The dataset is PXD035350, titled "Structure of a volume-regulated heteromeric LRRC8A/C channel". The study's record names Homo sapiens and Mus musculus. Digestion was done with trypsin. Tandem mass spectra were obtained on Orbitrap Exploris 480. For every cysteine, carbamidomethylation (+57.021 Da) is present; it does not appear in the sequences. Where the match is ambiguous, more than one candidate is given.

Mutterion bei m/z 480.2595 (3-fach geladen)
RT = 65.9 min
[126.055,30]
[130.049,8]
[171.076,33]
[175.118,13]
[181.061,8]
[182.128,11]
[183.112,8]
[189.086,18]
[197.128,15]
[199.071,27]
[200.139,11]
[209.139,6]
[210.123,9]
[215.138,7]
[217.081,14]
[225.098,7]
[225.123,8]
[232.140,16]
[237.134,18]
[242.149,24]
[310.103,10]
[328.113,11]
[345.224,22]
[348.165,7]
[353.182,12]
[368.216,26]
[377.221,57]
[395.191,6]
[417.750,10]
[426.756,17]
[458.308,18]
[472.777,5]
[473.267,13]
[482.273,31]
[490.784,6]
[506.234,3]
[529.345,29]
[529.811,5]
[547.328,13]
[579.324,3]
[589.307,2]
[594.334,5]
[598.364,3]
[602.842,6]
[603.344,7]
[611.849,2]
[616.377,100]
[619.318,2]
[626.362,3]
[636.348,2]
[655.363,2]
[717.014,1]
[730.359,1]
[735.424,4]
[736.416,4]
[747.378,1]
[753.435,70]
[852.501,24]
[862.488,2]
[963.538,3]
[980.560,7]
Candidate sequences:
1. ESELQVHSALLGR (prob. 0.99)
Calculated mass: 1437.7576 Da
Precursor error: -0.6 ppm
Intensity explained: 72%
Measured neutral mass: 1437.757 Da
Order not fixed by the main ion series: none
Fragment assignments:
| m/z | ion |
|---|---|
| 175.118 | y1 |
| 189.086 | a2 |
| 199.071 | b2-H2O |
| 209.139 | int. VH-CO |
| 217.081 | b2 |
| 225.098 | int. HS |
| 232.140 | y2 |
| 237.134 | int. VH |
| 242.149 | int. LQ |
| 328.113 | b3-H2O |
| 345.224 | y3 |
| 368.216 | y7-H2O++ |
| 377.221 | y7++ |
| 417.750 | y8-H2O++ |
| 426.756 | y8++ |
| 458.308 | y4 |
| 482.273 | y9-NH3++ |
| 490.784 | y9++ |
| 529.345 | y5 |
| 547.328 | y10++ |
| 598.364 | y6-H2O |
| 602.842 | y11-H2O++ |
| 603.344 | y11-H2O++ isotope |
| 611.849 | y11++ |
| 616.377 | y6 |
| 655.363 | y12++ |
| 735.424 | y7-H2O |
| 753.435 | y7 |
| 852.501 | y8 |
| 963.538 | y9-NH3 |
| 980.560 | y9 |